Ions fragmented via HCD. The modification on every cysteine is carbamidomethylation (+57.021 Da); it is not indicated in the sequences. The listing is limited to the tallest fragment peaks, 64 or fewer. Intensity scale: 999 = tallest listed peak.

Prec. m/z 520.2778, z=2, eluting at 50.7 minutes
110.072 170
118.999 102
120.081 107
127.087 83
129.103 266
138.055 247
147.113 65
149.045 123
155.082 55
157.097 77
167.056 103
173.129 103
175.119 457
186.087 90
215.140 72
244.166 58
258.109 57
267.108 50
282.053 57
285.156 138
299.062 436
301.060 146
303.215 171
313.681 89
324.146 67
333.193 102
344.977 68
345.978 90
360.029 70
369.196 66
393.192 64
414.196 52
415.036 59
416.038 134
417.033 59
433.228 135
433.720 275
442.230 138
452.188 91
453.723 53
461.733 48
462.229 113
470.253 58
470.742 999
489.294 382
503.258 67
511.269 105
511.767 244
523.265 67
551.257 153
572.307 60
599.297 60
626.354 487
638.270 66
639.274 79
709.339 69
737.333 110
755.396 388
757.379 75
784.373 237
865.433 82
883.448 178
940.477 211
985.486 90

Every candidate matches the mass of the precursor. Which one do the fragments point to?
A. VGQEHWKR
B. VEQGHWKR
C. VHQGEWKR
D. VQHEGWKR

Option A: VGQEHWKR. b and y ions matched in the spectrum: 16 for A, 12 for B, 9 for C and 9 for D.

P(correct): 99%
Fragment assignments: Imm-H = 110.072; a2 = 129.103; b2 = 157.097; y1 = 175.119; GQ internal = 186.087; QE internal = 258.109; EH internal = 267.108; b3 = 285.156; y2 = 303.215; y4++ = 313.681; HW internal = 324.146; y5-H2O++ = 369.196; b4 = 414.196; y6-NH3++ = 433.720; y6++ = 442.230; GQEH internal = 452.188; y7-H2O++ = 461.733; y7-NH3++ = 462.229; y7++ = 470.742; y3 = 489.294; p-H2O++ = 511.269; p-NH3++ = 511.767; a5 = 523.265; b5 = 551.257; y4 = 626.354; a6 = 709.339; b6 = 737.333; y5 = 755.396; b7 = 865.433; y6 = 883.448; y7 = 940.477